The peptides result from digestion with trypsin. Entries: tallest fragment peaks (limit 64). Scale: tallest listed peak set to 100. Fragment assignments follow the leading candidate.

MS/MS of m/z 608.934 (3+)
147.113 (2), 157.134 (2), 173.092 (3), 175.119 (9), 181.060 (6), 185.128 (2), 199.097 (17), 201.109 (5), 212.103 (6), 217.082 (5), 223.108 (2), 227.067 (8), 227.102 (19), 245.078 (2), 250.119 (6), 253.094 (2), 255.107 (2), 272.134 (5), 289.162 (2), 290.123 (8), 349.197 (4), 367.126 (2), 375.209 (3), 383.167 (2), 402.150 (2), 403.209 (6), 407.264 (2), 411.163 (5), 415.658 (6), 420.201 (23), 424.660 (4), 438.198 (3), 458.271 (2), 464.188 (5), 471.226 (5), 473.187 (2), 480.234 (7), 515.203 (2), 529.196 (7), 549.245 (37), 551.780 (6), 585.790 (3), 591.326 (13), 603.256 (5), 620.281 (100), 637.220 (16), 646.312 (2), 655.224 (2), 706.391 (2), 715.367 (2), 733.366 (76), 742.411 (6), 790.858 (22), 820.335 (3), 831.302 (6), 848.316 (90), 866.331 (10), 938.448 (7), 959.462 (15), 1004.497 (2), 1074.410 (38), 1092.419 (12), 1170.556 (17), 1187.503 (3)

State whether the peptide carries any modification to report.
No reportable modification.

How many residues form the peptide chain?
Its length is 16 residues.

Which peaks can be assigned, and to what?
[(175.119, "y1 +R"), (289.162, "y2 +N"), (420.201, "y3 +M"), (549.245, "y4 +E"), (620.281, "y5 +A"), (733.366, "y6 +I"), (959.462, "y8 +PE"), (480.234, "y8 2+"), (1170.556, "y10 +PN"), (790.858, "y14 2+"), (245.078, "b2 +ED"), (866.331, "b8"), (1092.419, "b10 +PE"), (603.256, "b11 2+ +I"), (272.134, "y2-NH3"), (471.226, "y8-H2O 2+"), (227.067, "b2-H2O"), (637.220, "b6-H2O"), (848.316, "b8-H2O"), (424.660, "b8-H2O 2+"), (473.187, "b9-H2O 2+"), (1074.410, "b10-H2O"), (1187.503, "b11-H2O"), (217.082, "a2"), (157.134, "internal IA-CO"), (185.128, "internal IA"), (212.103, "internal PN"), (227.102, "internal PE"), (253.094, "internal DH"), (411.163, "internal GTDH"), (438.198, "internal PNPE"), (464.188, "internal DHPN")]

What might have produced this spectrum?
{"EDGTDHPNPEIAEMNR": 0.99}

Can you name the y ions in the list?
y1, y2, y3, y4, y5, y6, y8, y10 and y14.

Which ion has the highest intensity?
The ion observed at m/z 620.281 is y5. It represents the last 5 residues (AEMNR), charge 1+.

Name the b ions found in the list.
b2, b8, b10 and b11.

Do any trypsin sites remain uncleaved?
Missed sites: 0.